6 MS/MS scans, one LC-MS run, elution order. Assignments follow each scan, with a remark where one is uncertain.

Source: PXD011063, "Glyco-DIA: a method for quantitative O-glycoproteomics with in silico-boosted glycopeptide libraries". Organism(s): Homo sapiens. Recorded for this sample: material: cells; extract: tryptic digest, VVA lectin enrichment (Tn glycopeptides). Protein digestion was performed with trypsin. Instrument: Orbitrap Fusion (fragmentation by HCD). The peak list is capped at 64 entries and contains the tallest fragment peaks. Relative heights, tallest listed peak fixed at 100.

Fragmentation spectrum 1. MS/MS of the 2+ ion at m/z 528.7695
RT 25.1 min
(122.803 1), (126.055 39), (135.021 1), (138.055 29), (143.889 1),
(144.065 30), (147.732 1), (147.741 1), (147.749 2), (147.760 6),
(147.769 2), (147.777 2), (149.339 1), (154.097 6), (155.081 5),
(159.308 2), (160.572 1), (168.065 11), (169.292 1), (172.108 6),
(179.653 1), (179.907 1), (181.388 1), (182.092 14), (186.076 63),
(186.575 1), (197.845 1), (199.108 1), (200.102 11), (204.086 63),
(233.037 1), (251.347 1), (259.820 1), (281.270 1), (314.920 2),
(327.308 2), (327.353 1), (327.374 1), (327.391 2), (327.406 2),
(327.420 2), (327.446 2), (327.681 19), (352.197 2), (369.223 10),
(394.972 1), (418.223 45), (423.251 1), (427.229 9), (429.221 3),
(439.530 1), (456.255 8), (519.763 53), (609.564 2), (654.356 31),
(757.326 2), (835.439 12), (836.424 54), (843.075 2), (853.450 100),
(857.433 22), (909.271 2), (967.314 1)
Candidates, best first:
  QAPTSPPR with O-linked sugar of composition HexNAc1 (+203.079 Da); the site is not settled: 0.90
Ion assignments: y3 = 369.22, y4 = 456.26, y6 = 654.36, y6++ = 327.68, b2 = 200.10, y3-NH3 = 352.20, b2-H2O = 182.09, a2 = 172.11, oxonium HexNAc fragment = 138.06, oxonium HexNAc fragment = 144.07, oxonium HexNAc-2H2O = 168.07, oxonium HexNAc-H2O = 186.08, oxonium HexNAc = 204.09, Y0++ = 427.23, Y0 = 853.45, int. PT = 199.11

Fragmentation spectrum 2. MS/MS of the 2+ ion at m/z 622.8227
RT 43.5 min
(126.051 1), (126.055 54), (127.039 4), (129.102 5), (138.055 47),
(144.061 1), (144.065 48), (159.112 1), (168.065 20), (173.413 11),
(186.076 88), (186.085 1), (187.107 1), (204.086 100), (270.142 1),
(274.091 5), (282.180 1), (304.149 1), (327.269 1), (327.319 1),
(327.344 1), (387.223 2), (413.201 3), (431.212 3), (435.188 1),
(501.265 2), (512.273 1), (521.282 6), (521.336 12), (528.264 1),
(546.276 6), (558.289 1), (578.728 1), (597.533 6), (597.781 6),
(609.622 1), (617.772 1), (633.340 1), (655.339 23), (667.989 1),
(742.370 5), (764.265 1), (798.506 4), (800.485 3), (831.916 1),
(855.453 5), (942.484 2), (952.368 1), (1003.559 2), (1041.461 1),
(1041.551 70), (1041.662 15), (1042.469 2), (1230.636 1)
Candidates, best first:
  VSLSPGPEQK plus O-linked sugar of composition HexNAc1 (+203.079 Da), site not determined: 0.90
Ion assignments: y4 = 501.27, y5 = 558.29, y6 = 655.34, y7 = 742.37, y8 = 855.45, y9 = 942.48, b2 = 187.11, b4 = 387.22, y1-H2O = 129.10, b3-H2O = 282.18, a2 = 159.11, oxonium HexNAc fragment = 138.06, oxonium HexNAc fragment = 144.07, oxonium HexNAc-2H2O = 168.07, oxonium HexNAc-H2O = 186.08, oxonium HexNAc = 204.09, Y0++ = 521.28, Y0 = 1041.55

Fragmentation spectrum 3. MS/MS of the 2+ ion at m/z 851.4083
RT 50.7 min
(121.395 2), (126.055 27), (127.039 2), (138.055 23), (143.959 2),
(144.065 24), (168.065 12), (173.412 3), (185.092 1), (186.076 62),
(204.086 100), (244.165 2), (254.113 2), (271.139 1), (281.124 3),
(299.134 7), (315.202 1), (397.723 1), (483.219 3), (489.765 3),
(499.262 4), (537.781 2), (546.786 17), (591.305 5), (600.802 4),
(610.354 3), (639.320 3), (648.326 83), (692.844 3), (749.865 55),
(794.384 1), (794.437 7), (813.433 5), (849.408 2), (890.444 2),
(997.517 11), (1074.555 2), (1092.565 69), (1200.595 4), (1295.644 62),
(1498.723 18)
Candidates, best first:
  GGPSPSPPTAPK with O-linked sugar of composition HexNAc3 (+609.238 Da) (unlocalised): 0.90
Ion assignments: y2 = 244.17, y3 = 315.20, y6 = 610.35, y8 = 794.44, y8++ = 397.72, y10++ = 489.77, b4 = 299.13, b6 = 483.22, b10 = 849.41, b4-H2O = 281.12, a4 = 271.14, oxonium HexNAc fragment = 138.06, oxonium HexNAc fragment = 144.07, oxonium HexNAc-2H2O = 168.07, oxonium HexNAc-H2O = 186.08, oxonium HexNAc = 204.09, Y0++ = 546.79, Y1++ = 648.33, Y0 = 1092.57, Y1 = 1295.64, int. PS = 185.09

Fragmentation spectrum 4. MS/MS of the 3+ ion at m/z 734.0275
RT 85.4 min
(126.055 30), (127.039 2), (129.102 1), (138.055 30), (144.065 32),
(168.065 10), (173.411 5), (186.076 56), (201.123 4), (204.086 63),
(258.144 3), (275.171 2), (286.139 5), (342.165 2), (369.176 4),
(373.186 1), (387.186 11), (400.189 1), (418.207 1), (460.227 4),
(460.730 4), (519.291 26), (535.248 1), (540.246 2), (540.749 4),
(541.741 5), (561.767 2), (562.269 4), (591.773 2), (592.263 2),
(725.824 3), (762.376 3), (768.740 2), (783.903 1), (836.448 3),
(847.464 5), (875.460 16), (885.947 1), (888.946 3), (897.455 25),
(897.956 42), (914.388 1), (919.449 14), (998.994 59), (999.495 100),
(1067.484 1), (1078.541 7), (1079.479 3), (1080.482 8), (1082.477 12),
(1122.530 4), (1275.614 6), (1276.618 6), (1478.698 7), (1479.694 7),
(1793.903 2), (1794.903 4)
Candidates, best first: unknown

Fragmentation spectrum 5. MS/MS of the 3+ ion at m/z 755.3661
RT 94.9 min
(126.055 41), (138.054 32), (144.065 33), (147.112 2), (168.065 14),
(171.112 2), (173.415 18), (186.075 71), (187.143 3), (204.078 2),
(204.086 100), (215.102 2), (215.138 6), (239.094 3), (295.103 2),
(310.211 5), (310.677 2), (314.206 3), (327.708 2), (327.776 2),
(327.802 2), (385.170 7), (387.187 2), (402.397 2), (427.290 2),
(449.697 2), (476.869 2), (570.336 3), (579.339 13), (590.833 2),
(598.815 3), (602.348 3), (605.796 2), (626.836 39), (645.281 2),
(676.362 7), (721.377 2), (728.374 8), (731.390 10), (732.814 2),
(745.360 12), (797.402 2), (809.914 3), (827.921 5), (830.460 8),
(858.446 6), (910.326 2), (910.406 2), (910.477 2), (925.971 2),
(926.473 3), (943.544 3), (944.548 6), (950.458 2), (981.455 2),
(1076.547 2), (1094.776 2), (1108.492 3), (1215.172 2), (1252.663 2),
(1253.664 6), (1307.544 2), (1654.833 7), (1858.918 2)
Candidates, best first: unidentified

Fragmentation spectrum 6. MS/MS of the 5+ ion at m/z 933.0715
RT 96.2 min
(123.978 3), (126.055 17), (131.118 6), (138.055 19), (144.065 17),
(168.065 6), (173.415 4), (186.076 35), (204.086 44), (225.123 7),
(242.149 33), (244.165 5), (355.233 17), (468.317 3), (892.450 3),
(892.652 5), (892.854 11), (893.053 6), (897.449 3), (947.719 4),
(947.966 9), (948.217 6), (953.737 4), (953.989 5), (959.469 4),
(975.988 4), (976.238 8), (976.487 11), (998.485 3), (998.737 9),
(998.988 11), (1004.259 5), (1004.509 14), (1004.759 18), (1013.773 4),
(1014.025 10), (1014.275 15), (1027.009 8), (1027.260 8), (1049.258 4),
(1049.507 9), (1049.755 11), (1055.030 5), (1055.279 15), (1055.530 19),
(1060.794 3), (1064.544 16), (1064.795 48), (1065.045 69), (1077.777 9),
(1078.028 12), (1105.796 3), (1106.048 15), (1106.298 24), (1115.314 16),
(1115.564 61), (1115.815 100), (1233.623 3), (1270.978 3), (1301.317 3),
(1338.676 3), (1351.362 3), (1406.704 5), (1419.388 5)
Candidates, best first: none found